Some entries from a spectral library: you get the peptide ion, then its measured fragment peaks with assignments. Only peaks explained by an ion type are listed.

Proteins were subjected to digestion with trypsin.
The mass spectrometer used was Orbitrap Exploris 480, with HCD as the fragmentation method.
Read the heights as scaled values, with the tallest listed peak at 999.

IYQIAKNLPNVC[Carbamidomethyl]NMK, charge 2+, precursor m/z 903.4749
129.102 225 y1-18
130.086 53 y1-17
133.043 54 Imm-C(cam)
136.076 189 Imm-Y
147.113 117 y1
200.139 66 internal AK
212.103 42 internal PN
214.155 81 internal QI-28
242.150 76 internal QI
249.160 265 a2
275.082 43 internal C[Carbamidomethyl]N
277.155 247 b2
278.154 118 y2
292.129 208 internal YQ
313.187 45 internal QIA
375.170 50 y3-17
392.195 125 y3
405.213 996 b3
427.266 38 internal IAKN
476.250 105 internal YQIA
518.297 155 b4
535.200 49 y4-17
552.226 295 y4
561.341 35 a5
585.245 38 internal PNVC[Carbamidomethyl]N
589.333 115 b5
609.311 45 y10^2
644.828 45 y11^2
651.293 95 y5
701.366 58 y12^2
716.284 41 internal PNVC[Carbamidomethyl]NM
717.430 37 b6
756.889 124 y13-17^2
765.406 139 y13^2
813.462 73 b7-18
814.447 63 b7-17
831.471 180 b7
845.364 93 y7-17
846.931 168 y14^2
862.390 999 y7
894.468 34 precursor-18^2
894.961 162 precursor-17^2
916.559 40 a8
927.533 49 b8-17
944.555 323 b8
975.474 250 y8
1072.487 71 y9-17
1089.516 539 y9
1155.651 46 b10
1200.584 52 y10-17
1217.612 457 y10
1254.722 65 b11
1271.619 83 y11-17
1288.648 623 y11
1384.716 37 y12-17
1401.732 250 y12
1512.765 51 y13-17
1528.789 43 b13
1529.792 79 y13
Conf.: firm, 99%

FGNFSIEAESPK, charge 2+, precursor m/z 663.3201
120.080 999 Imm-F
129.102 192 y1-18
147.113 216 y1
205.098 211 b2
226.154 85 y2-18
244.165 237 y2
319.140 279 b3
331.197 190 y3
660.320 218 y6
773.403 232 y7
860.438 474 y8
1007.502 147 y9
1178.566 165 y11
Conf.: firm, 99%